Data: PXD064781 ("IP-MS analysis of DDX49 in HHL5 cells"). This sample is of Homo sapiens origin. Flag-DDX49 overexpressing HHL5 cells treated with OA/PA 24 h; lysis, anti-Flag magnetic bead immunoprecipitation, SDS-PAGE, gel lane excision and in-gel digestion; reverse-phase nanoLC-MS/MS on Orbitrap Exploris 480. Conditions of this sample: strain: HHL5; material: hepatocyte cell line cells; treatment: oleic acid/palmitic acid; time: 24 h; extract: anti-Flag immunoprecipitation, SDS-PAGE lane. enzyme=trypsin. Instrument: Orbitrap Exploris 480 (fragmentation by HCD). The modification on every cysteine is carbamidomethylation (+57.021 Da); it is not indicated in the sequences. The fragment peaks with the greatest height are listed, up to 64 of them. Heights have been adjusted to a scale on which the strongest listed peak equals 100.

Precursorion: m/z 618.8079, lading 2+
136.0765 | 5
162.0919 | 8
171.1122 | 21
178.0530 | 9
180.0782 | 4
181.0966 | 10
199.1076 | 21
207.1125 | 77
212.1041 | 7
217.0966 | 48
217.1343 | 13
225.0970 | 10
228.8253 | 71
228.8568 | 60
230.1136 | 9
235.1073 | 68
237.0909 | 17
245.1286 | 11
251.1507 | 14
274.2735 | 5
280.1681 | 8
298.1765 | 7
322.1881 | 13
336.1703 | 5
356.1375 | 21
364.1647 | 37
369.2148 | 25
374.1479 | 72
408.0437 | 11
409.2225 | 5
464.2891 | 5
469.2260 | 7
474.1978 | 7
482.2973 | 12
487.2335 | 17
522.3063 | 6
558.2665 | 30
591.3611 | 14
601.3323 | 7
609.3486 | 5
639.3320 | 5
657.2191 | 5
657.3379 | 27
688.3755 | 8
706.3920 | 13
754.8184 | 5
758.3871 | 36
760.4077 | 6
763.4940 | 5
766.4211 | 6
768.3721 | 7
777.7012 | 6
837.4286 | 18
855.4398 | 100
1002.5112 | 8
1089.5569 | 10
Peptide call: FSFPTVALHSM [99%]
Mods: none
Bond coverage: 8 of 10
Organism: Homo sapiens
Ion assignments: {"237.0909": "y2", "374.1479": "y3", "487.2335": "y4", "558.2665": "y5", "657.3379": "y6", "758.3871": "y7", "855.4398": "y8", "1002.5112": "y9", "235.1073": "b2", "356.1375": "y3-H2O", "469.2260": "y4-H2O", "639.3320": "y6-H2O", "837.4286": "y8-H2O", "217.0966": "b2-H2O", "364.1647": "b3-H2O", "207.1125": "a2", "171.1122": "internal VA", "181.0966": "internal PT-H2O", "199.1076": "internal PT", "217.1343": "internal FP-CO", "225.0970": "internal HS", "245.1286": "internal FP", "251.1507": "internal LH", "280.1681": "internal PTV-H2O", "298.1765": "internal PTV", "322.1881": "internal ALH", "369.2148": "internal PTVA", "409.2225": "internal ALHS", "482.2973": "internal PTVAL"}